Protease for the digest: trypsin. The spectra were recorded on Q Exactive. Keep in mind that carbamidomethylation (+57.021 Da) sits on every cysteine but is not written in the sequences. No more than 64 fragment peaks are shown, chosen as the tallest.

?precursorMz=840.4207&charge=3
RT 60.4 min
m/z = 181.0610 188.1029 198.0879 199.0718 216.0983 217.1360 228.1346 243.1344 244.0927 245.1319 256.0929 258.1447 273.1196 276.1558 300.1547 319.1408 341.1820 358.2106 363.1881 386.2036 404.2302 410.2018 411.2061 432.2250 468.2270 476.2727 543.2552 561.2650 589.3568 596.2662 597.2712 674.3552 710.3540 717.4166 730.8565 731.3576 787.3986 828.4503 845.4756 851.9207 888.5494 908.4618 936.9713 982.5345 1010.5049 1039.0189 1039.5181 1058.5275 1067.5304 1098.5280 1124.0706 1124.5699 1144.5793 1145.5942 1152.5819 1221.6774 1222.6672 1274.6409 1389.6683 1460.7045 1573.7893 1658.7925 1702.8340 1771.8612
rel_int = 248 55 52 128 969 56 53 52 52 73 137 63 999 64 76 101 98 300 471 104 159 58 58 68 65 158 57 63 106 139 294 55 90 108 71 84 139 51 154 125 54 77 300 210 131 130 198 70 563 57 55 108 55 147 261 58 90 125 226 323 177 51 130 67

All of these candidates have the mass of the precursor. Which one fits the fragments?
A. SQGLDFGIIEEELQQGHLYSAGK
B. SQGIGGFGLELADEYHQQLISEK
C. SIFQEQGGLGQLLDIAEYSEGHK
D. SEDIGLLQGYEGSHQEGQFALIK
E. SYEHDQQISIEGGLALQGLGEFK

Pick B, SQGIGGFGLELADEYHQQLISEK. Series b and y, matched ions: 6 for A, 26 for B, 2 for C, 0 for D and 0 for E.

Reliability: confident
Peak annotations: y2 = 276.1558, y3 = 363.1881, y4 = 476.2727, y5 = 589.3568, y6 = 717.4166, y7 = 845.4756, y8 = 982.5345, y9 = 1145.5942, y10 = 1274.6409, y11 = 1389.6683, y12 = 1460.7045, y12²⁺ = 730.8565, y13 = 1573.7893, y13²⁺ = 787.3986, y14 = 1702.8340, y14²⁺ = 851.9207, y15²⁺ = 908.4618, y16²⁺ = 936.9713, y17²⁺ = 1010.5049, y18²⁺ = 1039.0189, y19²⁺ = 1067.5304, y20²⁺ = 1124.0706, y21²⁺ = 1152.5819, b2 = 216.0983, b3 = 273.1196, b4 = 386.2036, y2-H2O = 258.1447, y7-NH3 = 828.4503, y19-H2O²⁺ = 1058.5275, b2-H2O = 198.0879, b2-NH3 = 199.0718, b3-NH3 = 256.0929, a2 = 188.1029, a4 = 358.2106, int GIG = 228.1346, int LE = 243.1344, int GLE = 300.1547, int GGFG = 319.1408, y12²⁺ iso1 = 731.3576, y18²⁺ iso1 = 1039.5181, y20²⁺ iso1 = 1124.5699